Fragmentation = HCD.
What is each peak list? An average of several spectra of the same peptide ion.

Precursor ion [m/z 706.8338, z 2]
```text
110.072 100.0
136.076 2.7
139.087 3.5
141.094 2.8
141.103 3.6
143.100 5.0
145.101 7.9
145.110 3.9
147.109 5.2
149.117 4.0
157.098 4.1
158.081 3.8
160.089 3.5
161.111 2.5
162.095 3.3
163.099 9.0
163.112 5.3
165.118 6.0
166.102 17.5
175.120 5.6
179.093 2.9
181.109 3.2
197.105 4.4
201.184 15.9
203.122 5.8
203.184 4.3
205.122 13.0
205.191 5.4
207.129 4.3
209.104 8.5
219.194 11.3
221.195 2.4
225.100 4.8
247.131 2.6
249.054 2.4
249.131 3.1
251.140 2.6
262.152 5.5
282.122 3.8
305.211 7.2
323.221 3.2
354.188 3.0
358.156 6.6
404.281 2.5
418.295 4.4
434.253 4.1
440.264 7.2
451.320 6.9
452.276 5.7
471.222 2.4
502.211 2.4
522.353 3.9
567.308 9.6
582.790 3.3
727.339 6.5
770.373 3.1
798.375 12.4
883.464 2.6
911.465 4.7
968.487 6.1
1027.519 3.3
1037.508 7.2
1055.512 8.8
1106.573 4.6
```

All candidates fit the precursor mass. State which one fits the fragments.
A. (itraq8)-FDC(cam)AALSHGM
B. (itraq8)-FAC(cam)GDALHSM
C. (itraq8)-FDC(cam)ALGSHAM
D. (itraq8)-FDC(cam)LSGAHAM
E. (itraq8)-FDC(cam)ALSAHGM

C = (itraq8)-FDC(cam)ALGSHAM. Match counts for b and y ions: 4 for A, 1 for B, 9 for C, 5 for D and 6 for E.

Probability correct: 99%
Identified fragments: 110.072 is imm H; 798.375 is b4+; 567.308 is b2+; 1055.512 is b7+; 305.211 is whole tag; 1037.508 is b7-H2O+; 358.156 is y3+; 727.339 is b3+; 968.487 is b6+; 452.276 is b1+; 911.465 is b5+; 282.122 is internal-GSH; 1027.519 is a7+; 770.373 is a4+; 883.464 is a5+; 502.211 is y5+